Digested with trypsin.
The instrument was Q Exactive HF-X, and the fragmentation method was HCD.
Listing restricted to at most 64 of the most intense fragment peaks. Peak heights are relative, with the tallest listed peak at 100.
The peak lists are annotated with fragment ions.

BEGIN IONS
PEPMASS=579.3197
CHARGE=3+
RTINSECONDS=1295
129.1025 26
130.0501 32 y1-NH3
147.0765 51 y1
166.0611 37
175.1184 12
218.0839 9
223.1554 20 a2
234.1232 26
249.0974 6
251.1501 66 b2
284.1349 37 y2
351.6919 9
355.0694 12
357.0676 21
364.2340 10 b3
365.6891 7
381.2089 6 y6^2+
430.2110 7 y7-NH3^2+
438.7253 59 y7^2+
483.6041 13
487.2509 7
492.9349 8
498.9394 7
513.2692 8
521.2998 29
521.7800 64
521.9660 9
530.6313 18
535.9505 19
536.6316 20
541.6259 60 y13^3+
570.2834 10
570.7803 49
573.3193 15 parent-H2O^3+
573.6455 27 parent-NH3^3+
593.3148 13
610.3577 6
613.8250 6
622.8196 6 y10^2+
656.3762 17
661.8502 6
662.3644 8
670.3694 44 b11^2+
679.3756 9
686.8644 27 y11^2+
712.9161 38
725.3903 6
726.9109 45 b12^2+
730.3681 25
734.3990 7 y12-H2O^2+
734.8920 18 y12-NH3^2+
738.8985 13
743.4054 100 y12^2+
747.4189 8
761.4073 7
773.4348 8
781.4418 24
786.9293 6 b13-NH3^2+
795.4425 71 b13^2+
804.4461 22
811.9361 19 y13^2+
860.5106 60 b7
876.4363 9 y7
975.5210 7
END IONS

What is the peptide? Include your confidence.
IHIKRPDDRAHLHQ
Assignment confidence: near certain
Alternatives: none